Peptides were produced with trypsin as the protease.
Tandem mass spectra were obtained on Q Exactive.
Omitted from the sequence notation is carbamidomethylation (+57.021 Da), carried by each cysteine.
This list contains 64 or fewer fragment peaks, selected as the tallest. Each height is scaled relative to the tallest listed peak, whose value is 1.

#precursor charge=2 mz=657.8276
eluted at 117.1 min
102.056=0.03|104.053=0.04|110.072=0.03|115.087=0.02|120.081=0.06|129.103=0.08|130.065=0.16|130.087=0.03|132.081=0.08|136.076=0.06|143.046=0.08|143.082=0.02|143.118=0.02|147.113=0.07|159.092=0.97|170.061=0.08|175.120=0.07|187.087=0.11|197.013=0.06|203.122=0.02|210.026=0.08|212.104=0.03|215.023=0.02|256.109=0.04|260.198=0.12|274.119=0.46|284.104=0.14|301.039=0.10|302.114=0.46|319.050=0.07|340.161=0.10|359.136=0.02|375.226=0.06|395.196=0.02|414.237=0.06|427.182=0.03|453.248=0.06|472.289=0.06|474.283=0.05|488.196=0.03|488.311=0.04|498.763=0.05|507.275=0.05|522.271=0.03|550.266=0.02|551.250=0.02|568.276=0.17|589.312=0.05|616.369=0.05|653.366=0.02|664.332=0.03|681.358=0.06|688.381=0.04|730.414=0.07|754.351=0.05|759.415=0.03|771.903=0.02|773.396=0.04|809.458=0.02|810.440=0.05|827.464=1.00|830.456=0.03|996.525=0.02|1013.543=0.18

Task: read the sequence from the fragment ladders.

For the precursor at m/z 657.8276 in charge state 2+, the neutral mass is 1313.641 Da.

y series (read from the C-terminus; start 19.018, water plus a proton):
y1 147.113: +128.095 = K
y2 260.198: +113.085 = L/I
y3 375.226: +115.028 = D
y4 488.311: +113.085 = L/I
y5 616.369: +128.058 = Q
y6 730.414: +114.045 = N
y7 827.464: +97.050 = P
y8 1013.543: +186.079 = W
Last y ion to MH+: 301.10 = a gap consistent with D + W

b ladder, starting at 1.007 for a proton, read from the N-terminus:
b2 302.114: +301.107 = a gap consistent with D + W
b3 488.196: +186.082 = W

Result: [301.107]WPNQLDLK, incomplete where a mass is shown. L = Leu or Ile.

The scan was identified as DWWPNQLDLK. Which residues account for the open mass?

- DW: calculated 301.106, observed 301.107
The whole peptide comes to 1313.640 Da, against 1313.641 measured.

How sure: very high
What each peak is: 827.464 -> y7 | 159.092 -> Imm-W | 302.114 -> b2 | 274.119 -> a2 | 1013.543 -> y8 | 568.276 -> int(PNQLD) | 284.104 -> b2-H2O | 260.198 -> y2 | 340.161 -> int(PNQ) | 129.103 -> y1-H2O | 147.113 -> y1 | 730.414 -> y6 | 414.237 -> y7^2+ | 453.248 -> int(PNQL) | 681.358 -> int(PNQLDL) | 375.226 -> y3 | 507.275 -> y8^2+ | 616.369 -> y5 | 498.763 -> y8-NH3^2+ | 810.440 -> y7-NH3 | 488.311 -> y4 | 130.087 -> y1-NH3 | 212.104 -> int(PN) | 488.196 -> b3 | 996.525 -> y8-NH3 | 809.458 -> y7-H2O